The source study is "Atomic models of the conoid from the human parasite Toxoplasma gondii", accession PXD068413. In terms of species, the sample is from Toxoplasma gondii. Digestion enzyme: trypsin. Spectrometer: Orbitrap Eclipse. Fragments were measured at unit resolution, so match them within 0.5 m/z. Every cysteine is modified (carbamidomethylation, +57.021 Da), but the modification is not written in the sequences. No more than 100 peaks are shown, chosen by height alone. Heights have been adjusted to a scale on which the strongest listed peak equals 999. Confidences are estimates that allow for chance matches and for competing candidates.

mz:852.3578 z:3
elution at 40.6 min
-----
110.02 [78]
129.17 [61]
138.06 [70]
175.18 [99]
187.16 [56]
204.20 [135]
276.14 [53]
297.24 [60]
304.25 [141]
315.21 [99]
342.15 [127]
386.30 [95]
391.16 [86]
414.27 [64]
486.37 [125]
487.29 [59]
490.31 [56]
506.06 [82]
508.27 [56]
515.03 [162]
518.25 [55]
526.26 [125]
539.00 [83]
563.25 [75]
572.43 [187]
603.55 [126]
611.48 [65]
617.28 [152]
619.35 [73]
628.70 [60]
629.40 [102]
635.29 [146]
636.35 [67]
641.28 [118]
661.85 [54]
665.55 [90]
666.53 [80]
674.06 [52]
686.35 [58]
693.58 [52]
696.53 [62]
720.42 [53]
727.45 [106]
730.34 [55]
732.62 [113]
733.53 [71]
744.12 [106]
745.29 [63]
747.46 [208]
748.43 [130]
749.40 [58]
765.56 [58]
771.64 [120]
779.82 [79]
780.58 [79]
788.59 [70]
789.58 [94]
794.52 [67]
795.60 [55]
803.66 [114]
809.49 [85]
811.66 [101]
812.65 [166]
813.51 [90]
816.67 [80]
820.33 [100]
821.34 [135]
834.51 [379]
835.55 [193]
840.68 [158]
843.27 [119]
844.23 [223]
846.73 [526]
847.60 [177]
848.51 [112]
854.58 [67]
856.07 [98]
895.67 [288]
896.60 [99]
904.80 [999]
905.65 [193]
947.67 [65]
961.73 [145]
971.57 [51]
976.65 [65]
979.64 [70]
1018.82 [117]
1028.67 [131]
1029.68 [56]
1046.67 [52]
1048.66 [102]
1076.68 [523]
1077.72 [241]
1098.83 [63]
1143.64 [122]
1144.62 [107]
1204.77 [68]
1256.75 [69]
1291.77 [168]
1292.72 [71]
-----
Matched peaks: 175.18 = y1 | 304.25 = y2 | 342.15 = b3-H2O | 486.37 = y9++ | 490.31 = y4 | 515.03 = y10++ | 572.43 = y11++ | 603.55 = y5 or y17+++ | 617.28 = b5-H2O | 635.29 = b5 | 636.35 = b5 isotope | 641.28 = y18+++ or b11-H2O++ | 693.58 = y13++ | 730.34 = b6-H2O | 744.12 = y14++ | 747.46 = y7 | 803.66 = y15-H2O++ or y22-H2O+++ | 809.49 = y22+++ | 812.65 = y15++ | 834.51 = y8 | 835.55 = y8 isotope | 846.73 = p-H2O+++ | 856.07 = y16++ | 904.80 = y17++ or b16++ | 971.57 = y9 | 1018.82 = y19++ | 1028.67 = y10 | 1029.68 = y10 isotope | 1098.83 = y20++ | 1143.64 = y11 | 1144.62 = y11 isotope | 1256.75 = y12
Matches: {"EDDCDLPSHTELN[+0.9840]GHSGSLGEER": "98%"}
Calculated mass: 2554.0514 Da | Precursor error: +0.1 ppm | Protein match: Uncharacterized protein (TGME49_272520, S8F506) | Residues: 238-260 | Protein's organism: Toxoplasma gondii | Measured neutral mass: 2554.052 Da | Order taken from the database: L6-P7, G17-L19, G20-E21